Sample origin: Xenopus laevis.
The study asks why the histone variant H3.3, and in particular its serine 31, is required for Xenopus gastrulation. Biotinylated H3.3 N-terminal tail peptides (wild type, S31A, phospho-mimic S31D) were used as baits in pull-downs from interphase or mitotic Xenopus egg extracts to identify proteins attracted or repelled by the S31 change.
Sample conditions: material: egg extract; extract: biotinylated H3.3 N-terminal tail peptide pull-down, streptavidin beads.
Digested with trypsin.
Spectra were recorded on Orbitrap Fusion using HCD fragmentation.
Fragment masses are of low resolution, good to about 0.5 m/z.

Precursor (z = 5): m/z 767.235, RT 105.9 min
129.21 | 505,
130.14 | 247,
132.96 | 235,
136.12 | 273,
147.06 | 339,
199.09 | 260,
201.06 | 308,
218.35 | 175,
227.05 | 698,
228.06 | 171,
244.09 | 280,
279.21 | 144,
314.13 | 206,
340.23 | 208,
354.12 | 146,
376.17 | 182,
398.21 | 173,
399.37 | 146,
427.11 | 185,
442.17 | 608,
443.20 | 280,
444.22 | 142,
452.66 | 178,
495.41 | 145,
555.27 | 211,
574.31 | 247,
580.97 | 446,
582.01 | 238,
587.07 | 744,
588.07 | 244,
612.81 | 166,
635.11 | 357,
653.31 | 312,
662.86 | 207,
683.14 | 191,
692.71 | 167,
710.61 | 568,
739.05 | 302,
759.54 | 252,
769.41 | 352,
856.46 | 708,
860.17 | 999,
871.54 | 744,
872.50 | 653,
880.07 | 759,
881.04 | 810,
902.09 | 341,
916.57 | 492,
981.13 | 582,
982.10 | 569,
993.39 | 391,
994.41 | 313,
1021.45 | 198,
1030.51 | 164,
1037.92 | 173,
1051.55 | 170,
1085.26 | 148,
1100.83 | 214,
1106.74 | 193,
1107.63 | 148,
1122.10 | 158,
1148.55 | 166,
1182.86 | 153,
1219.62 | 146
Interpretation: KIAELEMGLLHLQQNIEIPEISLLIHPNITNVAK
Posterior probability: 99%
Mods: none | Molecular formula: C173H291N45O50S | Calculated monoisotopic mass: 3831.1332 Da | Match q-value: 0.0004 | Residues whose order the peaks leave open: K1-E4, E6-Q13, Q14-N15, P19-I21, S22-L23, N28-A33
Annotated peaks:
| m/z | ion |
|---|---|
| 147.06 | y1 |
| 201.06 | y2-NH3 |
| 442.17 | b4 |
| 555.27 | b5 |
| 710.61 | y13^2+ |
| 739.05 | b13^2+ |
| 759.54 | y7 |
| 856.46 | y8 |
| 860.17 | b15^2+ |
| 880.07 | y16^2+ |
| 916.57 | b16^2+ |
| 981.13 | b17^2+ |
| 993.39 | y9 |
| 994.41 | y9 M+1 |
| 1037.92 | b18^2+ |
| 1219.62 | y11 |